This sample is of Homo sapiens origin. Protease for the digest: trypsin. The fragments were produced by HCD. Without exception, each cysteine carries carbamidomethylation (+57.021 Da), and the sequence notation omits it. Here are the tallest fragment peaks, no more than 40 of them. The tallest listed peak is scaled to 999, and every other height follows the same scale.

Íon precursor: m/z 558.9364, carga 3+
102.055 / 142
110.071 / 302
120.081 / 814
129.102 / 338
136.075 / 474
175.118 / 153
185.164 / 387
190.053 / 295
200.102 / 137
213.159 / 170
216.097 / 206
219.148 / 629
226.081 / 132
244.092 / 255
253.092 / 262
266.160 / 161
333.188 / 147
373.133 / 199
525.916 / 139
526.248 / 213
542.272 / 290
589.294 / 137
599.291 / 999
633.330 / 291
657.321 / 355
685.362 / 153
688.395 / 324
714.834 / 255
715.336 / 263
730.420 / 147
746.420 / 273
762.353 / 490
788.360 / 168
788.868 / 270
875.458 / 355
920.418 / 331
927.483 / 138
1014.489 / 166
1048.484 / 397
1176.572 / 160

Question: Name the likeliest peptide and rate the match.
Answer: VFDHKQGTYGGYFR
P(correct): 99%

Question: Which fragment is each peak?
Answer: {"imm(H)": 110.071, "imm(F)": 120.081, "imm(Y)": 136.075, "y1": 175.118, "a2": 219.148, "internal-DH": 253.092, "internal-HK": 266.160, "y13^3": 525.916, "y13^3 M+1": 526.248, "y4": 542.272, "y5": 599.291, "y11^2": 657.321, "y12^2": 714.834, "y12^2 M+1": 715.336, "y6": 762.353, "y13^2": 788.360, "y13^2 M+1": 788.868, "y8": 920.418, "y9": 1048.484, "y10": 1176.572}